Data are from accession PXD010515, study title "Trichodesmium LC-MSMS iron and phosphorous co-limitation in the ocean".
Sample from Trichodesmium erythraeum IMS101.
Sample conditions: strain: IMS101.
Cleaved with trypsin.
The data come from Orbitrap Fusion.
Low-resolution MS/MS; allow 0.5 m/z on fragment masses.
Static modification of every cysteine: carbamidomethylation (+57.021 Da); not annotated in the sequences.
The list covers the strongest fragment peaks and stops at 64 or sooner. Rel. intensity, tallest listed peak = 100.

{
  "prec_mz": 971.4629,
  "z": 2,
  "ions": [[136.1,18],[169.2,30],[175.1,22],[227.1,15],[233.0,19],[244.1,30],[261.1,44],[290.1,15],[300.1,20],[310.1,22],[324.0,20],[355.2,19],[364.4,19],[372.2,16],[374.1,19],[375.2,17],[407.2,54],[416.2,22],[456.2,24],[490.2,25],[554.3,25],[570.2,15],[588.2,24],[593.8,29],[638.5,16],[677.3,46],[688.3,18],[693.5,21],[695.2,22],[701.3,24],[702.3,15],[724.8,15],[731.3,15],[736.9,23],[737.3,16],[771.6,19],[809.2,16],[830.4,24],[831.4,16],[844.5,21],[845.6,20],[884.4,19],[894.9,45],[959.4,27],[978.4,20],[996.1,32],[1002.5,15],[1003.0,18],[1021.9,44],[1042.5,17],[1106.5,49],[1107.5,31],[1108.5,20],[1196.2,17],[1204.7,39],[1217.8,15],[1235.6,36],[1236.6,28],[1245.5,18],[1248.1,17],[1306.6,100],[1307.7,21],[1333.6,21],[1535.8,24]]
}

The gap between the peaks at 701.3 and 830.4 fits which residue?
Gap of 129.1 observed, consistent with residue mass 129.0 for glutamate (E).

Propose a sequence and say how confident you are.
NEYTQAEFEEIGDKIR
Match confidence: confident, 99%

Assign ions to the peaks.
136.1 (imm. Y), 175.1 (y1), 227.1 (b2-NH3), 244.1 (b2), 407.2 (b3), 416.2 (y3), 490.2 (b4-H2O), 570.2 (y5-H2O), 588.2 (y5), 701.3 (y6), 830.4 (y7), 831.4 (y7 isotope), 884.4 (b15++), 959.4 (y8), 1106.5 (y9), 1107.5 (y9 isotope), 1235.6 (y10), 1236.6 (y10 isotope), 1306.6 (y11), 1307.7 (y11 isotope), 1535.8 (y13)